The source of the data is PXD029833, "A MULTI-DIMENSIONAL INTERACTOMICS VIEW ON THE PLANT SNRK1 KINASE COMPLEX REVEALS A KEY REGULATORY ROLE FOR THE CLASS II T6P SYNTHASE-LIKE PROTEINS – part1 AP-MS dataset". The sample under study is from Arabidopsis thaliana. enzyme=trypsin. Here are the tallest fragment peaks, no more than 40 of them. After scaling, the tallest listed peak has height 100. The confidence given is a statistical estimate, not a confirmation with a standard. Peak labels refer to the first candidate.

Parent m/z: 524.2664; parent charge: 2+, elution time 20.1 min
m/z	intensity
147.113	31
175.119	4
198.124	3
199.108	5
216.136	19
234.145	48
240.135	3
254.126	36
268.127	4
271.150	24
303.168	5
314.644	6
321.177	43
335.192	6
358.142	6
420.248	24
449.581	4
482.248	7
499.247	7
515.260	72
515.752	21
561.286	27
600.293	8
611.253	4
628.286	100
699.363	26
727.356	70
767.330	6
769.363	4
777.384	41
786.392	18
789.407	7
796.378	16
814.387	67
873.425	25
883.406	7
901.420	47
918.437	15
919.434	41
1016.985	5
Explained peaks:
147.113 y1
216.136 y2-H2O
234.145 y2
254.126 b2-NH3
271.150 b2
303.168 y3-H2O
314.644 b5++
321.177 y3
358.142 int(PME)
420.248 y4
499.247 b4
515.260 precursor-H2O++
515.752 precursor-NH3++
600.293 a5
628.286 b5
699.363 a6
727.356 b6
777.384 y7
786.392 a7
796.378 b7-H2O
814.387 b7
873.425 a8
883.406 b8-H2O
901.420 b8
Putative peptide: NRPMEVSSK
Match probability: 0.99
PTMs: none | Formula: C42H74N14O15S | Calculated mass: 1046.5179 Da | Error: +0.4 ppm | Intensity explained: 84% | Backbone bonds with an ion: 6 of 8 | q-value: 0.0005 | Precursor neutral mass: 1046.518 Da